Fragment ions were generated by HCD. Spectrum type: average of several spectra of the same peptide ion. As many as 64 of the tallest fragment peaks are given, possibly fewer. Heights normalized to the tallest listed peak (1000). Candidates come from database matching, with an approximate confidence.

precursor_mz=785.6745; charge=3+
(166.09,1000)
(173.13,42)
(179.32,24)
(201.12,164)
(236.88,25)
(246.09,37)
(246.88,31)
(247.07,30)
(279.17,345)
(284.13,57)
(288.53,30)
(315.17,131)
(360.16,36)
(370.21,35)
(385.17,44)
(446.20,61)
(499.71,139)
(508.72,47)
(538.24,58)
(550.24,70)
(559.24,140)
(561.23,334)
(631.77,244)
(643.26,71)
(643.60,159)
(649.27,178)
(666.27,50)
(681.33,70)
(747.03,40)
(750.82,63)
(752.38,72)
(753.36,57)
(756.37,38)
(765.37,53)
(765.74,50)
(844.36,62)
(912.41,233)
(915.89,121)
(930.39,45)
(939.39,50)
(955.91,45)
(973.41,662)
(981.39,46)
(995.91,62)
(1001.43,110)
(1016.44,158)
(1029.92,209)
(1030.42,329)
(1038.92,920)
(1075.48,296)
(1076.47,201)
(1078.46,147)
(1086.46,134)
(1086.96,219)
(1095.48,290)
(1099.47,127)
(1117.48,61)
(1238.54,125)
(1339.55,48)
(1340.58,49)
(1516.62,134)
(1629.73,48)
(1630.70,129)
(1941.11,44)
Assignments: 166.09 [y1+], 173.13 [a2+], 201.12 [b2+], 246.09 [int(NM)], 247.07 [int(MD)], 279.17 [y2+], 284.13 [int(DPA)], 315.17 [b3+], 360.16 [int(DMI)], 385.17 [int(PADT)], 446.20 [b4+], 538.24 [y8++], 561.23 [b5+], 681.33 [y5+], 752.38 [y6+], 844.36 [b8+], 912.41 [y7+], 915.89 [b16++], 973.41 [b17++], 1016.44 [b10+], 1029.92 [b18-H2O++], 1030.42 [b18-NH3++], 1038.92 [b18++], 1075.48 [y8+], 1076.47 [y8+ isotope], 1086.46 [b19-H2O++], 1086.96 [b19-NH3++], 1095.48 [b19++], 1099.47 [b11-H2O+], 1117.48 [b11+], 1238.54 [y9+], 1339.55 [y10+]
Interpretation: VTNMDPADTATYYC[Carbamidomethyl]ARDMIF
Confidence in the match: very strong
Alternatives: nothing close
Modified residues: carbamidomethylation on C14 | Elemental formula: C101H151N25O34S3 | Calculated mass: 2354.0017 Da | Explained intensity: 73% | Backbone bonds with an ion: 15 of 19 | Residues whose order the peaks leave open: V1-T2, P6-D8, T9-A10